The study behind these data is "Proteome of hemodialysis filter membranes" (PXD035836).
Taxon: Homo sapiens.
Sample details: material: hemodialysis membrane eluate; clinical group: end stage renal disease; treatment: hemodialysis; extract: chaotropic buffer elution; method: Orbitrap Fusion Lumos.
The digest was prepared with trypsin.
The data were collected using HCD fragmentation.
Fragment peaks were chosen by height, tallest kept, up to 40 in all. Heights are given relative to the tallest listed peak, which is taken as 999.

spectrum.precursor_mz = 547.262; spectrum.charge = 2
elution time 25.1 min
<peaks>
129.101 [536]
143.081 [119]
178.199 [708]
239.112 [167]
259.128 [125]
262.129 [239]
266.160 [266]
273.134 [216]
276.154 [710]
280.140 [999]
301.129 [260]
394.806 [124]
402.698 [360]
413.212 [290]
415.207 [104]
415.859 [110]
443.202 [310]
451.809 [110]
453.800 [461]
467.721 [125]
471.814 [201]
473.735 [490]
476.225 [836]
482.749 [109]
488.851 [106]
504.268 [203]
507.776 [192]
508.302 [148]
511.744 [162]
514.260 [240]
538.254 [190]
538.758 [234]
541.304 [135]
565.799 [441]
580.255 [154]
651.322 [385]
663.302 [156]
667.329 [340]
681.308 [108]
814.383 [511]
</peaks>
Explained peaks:
ion	m/z
b2	143.081
int(HT)	239.112
y2-NH3	259.128
b3-H2O	262.129
int(HK)	266.160
int(HY-CO)	273.134
y2	276.154
b3	280.140
int(HY)	301.129
y3	413.212
a4	415.207
b4	443.202
b8^2+	473.735
y7^2+	476.225
int(HTHK)	504.268
y8^2+	511.744
y4	514.260
p-H2O^2+	538.254
p-H2O^2+ isotope	538.758
b5	580.255
y5	651.322
b6-H2O	663.302
b6	681.308
y6	814.383
ID: AAHYHTHKE (99%)
Modified residues: none; Elemental formula: C48H68N16O14; Calculated monoisotopic mass: 1092.5101 Da; Cleavages seen: 8 of 8; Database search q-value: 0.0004; Protein: Protein S100-A12 (S100A12, P80511); Residues: 84-92; Taxon: Homo sapiens; Precursor neutral mass: 1092.509 Da; Order taken from the database: none